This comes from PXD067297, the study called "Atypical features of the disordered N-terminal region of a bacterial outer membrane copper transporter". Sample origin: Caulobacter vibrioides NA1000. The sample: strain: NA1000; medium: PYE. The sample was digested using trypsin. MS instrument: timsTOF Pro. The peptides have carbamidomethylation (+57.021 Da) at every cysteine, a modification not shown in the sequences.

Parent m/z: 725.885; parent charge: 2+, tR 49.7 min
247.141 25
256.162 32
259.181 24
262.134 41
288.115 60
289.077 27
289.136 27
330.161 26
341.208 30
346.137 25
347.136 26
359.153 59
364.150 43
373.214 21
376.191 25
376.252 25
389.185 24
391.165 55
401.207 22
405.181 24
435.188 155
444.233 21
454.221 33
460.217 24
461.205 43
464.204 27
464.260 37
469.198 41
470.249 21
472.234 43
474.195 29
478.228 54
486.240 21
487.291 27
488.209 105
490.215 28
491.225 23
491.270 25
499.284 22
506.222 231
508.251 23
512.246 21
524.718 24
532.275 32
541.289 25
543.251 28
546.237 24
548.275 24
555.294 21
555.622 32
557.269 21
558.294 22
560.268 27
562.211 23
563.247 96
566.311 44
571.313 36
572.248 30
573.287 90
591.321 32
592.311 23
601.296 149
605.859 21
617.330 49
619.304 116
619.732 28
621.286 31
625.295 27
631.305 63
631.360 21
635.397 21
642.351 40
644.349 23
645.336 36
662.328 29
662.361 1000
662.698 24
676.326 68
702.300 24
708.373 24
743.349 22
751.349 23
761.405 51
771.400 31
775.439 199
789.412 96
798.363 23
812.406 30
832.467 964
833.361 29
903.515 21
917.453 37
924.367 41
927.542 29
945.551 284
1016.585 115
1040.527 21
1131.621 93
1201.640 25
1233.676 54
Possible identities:
#1 AFTDAIGLPTAFAR (firm, 99%)
Mods: none
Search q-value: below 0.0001
Organism: Caulobacter vibrioides
Measured neutral mass: 1449.755 Da
Residues the ladder does not order: A1-T3, P9-T10, A11-R14
Explained peaks: FTD-H2O internal = 346.137 | FTD internal = 364.150 | y3-NH3 = 376.191 | b4 = 435.188 | y4 = 464.260 | a5 = 478.228 | b5-H2O = 488.209 | b5 = 506.222 | y5-NH3 = 548.275 | y11^2 = 566.311 | b6-H2O = 601.296 | b6 = 619.304 | y6-H2O = 644.349 | y6-NH3 = 645.336 | y6 = 662.361 | b7 = 676.326 | b8-H2O = 771.400 | y7 = 775.439 | b8 = 789.412 | y8 = 832.467 | y9-H2O = 927.542 | y9 = 945.551 | y10 = 1016.585 | b11-H2O = 1040.527 | y11 = 1131.621